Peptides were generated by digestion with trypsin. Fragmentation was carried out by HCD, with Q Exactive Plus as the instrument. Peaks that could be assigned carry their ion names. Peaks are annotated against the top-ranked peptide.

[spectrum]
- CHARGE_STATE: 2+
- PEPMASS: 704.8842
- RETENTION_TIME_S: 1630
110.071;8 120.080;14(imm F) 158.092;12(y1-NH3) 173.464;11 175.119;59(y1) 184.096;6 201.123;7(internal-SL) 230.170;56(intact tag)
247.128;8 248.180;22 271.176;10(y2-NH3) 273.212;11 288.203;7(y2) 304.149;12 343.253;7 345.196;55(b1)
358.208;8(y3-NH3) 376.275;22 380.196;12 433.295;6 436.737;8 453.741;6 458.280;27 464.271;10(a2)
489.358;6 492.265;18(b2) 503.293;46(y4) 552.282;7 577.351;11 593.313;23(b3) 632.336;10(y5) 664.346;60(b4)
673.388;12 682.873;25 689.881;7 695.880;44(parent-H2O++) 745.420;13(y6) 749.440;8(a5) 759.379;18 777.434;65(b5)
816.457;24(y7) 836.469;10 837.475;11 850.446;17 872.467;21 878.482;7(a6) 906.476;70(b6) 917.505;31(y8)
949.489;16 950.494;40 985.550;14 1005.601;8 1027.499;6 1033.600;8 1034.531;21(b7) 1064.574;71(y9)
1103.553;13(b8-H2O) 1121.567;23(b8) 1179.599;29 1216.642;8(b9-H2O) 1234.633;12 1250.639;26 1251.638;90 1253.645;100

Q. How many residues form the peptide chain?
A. The peptide has 10 residues.

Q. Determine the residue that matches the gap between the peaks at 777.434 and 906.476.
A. The spacing of 129.042 matches glutamate (E), whose residue mass is 129.043.

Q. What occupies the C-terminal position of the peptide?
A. Arginine, symbol R.

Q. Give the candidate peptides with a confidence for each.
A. [TMT6plex]-DFTALEQSLR
ID confidence: secure, 99%

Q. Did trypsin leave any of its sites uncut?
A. Missed sites: 0.

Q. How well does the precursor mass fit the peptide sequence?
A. The error is -1.6 ppm, given a calculated m/z of 704.8853.